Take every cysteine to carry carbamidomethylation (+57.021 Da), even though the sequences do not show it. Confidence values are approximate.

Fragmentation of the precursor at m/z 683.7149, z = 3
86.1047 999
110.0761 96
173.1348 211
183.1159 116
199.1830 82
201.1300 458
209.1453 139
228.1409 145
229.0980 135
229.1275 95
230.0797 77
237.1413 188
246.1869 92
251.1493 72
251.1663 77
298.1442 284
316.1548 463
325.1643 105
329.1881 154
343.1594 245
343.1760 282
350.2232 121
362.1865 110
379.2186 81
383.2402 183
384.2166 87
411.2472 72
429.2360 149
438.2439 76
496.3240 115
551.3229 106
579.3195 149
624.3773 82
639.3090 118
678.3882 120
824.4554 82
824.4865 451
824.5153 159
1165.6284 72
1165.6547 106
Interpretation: ISDILNDINNISLQLHVK, 90%
Modified residues: none
Formula: C90H153N25O29
Theoretical neutral mass: 2048.1266 Da
Matched intensity: 32%
Backbone bonds with an ion: 7 of 17
Protein: Serine hydroxymethyltransferase (glyA, A0A7K1NY42)
Residues: 381-398
Species: Helicobacter pylori
Annotation:
383.2402	y3
496.3240	y4
624.3773	y5
824.4865	y7
1165.6547	y10
316.1548	b3
429.2360	b4
183.1159	b2-18
298.1442	b3-18
343.1594	internal LND

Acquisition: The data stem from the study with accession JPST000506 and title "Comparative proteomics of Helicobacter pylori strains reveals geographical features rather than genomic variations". Sample details: organism: Helicobacter pylori. The digest was prepared with trypsin.